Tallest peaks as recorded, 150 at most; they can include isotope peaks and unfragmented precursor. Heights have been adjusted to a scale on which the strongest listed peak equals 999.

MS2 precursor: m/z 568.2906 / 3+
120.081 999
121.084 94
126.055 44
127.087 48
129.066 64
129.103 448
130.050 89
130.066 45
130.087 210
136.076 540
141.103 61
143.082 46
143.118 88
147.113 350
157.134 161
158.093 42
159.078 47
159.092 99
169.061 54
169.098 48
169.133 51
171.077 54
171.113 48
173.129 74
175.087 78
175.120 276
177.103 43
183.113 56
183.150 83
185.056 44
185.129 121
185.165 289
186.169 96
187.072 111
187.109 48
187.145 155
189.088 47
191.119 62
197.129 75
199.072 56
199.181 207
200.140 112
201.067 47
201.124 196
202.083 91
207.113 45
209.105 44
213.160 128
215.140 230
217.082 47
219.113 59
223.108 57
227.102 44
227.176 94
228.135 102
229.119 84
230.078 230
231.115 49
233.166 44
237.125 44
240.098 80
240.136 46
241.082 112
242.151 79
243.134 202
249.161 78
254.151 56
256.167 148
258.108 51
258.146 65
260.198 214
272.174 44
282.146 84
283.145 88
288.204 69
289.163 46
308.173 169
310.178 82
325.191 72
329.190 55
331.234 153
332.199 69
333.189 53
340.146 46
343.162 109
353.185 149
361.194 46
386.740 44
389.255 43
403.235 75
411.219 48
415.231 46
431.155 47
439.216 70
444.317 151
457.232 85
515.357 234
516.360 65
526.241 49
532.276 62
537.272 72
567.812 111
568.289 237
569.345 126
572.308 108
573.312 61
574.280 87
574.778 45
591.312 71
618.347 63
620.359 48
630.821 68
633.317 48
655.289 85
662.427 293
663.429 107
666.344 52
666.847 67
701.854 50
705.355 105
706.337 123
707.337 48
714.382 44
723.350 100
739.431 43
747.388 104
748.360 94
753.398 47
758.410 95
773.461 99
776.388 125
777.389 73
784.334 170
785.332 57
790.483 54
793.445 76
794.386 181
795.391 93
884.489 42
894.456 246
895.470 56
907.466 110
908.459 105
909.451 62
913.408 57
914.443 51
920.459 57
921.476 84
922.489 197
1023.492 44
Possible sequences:
* VAHMSEEEQFALALK 99%
PTMs: none
Formula: C75H119N19O24S
Precursor error: +6.1 ppm
Share of listed intensity explained: 31%
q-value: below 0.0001
Protein's organism: Mus musculus
Residues the ladder does not order: V1-A2
Peak annotations:
- y1 +K, 147.113
- y2 +L, 260.198
- y3 +A, 331.234
- y4 +L, 444.317
- y5 +A, 515.357
- y6 +F, 662.427
- y7 +Q, 790.483
- b2 +VA, 171.113
- b3 +H, 308.173
- b4 +M, 439.216
- b5 +S, 526.241
- b6 +E, 655.289
- b7 +E, 784.334
- y1-H2O, 129.103
- y1-NH3, 130.087
- y7-NH3, 773.461
- a2, 143.118
- a4, 411.219
- p+++, 568.289
- int ALA, 256.167
- int FAL, 332.199
- int AHM, 340.146
- int FALA, 403.235
- imm(F), 120.081
- imm(F) iso1, 121.084
- y5 iso1, 516.360
- y6 iso1, 663.429
- b7 iso1, 785.332

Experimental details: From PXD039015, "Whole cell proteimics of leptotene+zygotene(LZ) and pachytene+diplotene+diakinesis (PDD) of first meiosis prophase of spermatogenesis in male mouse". Sample species: Mus musculus. Enzymatic digestion was performed using trypsin. The instrument was Q Exactive Plus, and the fragmentation method was HCD.